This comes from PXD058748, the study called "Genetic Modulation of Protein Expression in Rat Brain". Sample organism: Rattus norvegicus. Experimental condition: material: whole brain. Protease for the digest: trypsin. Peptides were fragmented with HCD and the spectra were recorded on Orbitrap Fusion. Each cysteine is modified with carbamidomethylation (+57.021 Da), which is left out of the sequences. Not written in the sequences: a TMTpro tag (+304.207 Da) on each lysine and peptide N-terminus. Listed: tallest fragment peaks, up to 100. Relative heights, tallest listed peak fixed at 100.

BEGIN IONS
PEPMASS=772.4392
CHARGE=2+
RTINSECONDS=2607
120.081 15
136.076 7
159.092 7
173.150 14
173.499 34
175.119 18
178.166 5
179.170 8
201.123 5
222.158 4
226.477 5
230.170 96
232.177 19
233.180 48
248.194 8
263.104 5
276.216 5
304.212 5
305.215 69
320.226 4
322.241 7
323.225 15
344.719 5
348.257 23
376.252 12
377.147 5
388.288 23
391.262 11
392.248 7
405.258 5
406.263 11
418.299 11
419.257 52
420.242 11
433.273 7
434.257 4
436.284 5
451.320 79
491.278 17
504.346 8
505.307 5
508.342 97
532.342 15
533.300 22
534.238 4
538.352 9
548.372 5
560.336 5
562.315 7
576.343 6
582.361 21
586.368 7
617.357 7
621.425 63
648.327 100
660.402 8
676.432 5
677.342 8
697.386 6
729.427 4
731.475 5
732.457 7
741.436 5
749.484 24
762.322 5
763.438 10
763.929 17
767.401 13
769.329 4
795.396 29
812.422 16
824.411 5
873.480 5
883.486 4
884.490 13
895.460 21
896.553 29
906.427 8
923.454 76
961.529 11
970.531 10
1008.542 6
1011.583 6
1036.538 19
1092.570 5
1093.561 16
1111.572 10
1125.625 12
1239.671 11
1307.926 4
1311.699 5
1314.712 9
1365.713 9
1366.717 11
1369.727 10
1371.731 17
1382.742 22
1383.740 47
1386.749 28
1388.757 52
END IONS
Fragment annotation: [(451.320, "y1 +K"), (508.342, "y2 +G"), (621.425, "y3 +L"), (749.484, "y4 +Q"), (896.553, "y5 +F"), (1011.583, "y6 +D"), (1125.625, "y7 +N"), (419.257, "b1 +N"), (533.300, "b2 +N"), (648.327, "b3 +D"), (795.396, "b4 +F"), (923.454, "b5 +Q"), (1036.538, "b6 +L"), (1093.561, "b7 +G"), (731.475, "y4-H2O"), (732.457, "y4-NH3"), (906.427, "b5-NH3"), (391.262, "a1"), (505.307, "a2"), (767.401, "a4"), (895.460, "a5"), (1008.542, "a6"), (763.438, "parent-H2O²⁺"), (763.929, "parent-NH3²⁺"), (263.104, "internal DF"), (377.147, "internal NDF"), (120.081, "F immonium"), (305.215, "cleaved tag")]
First choice: NNDFQLGK
Confidence: 0.99
Modified residues: only the fixed ones
Formula: C56[13C]14H112N14[15N]4O20
Calculated mass: 1542.8651 Da
Error: -0.8 ppm
Matched intensity: 48%
Protein: Inhibitor of growth protein 3 (Ing3, Q498T3)
Position in protein: 257-264
Protein's organism: Rattus norvegicus
Measured neutral mass: 1542.864 Da